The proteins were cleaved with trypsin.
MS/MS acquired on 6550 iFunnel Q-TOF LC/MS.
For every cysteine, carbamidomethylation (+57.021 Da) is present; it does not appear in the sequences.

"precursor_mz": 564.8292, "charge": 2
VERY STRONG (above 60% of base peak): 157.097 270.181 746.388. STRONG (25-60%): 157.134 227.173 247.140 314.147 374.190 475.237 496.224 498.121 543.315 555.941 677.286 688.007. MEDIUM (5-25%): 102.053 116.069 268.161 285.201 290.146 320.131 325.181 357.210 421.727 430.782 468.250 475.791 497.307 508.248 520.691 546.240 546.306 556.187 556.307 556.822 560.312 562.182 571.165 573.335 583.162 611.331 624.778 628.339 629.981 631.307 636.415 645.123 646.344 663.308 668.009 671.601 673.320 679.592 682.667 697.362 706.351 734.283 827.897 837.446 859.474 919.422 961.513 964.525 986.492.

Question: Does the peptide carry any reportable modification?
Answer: Yes, it has carbamylation on the N-terminus.

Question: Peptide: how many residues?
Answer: The peptide has 9 residues.

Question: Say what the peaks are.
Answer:
157.097,b1
270.181,b2
421.727,y7-NH3^2+
475.237,y3
556.307,parent-NH3^2+
636.415,b6-H2O
746.388,y6
859.474,y7

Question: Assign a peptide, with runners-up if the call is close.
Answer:
* (carb)-LLIGTLYHR, probability 85%
* other, probability 15%

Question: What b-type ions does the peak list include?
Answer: b1 and b2.

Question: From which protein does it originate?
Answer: Serum paraoxonase/arylesterase 2 (PON2, Q15165), residues 340 to 348.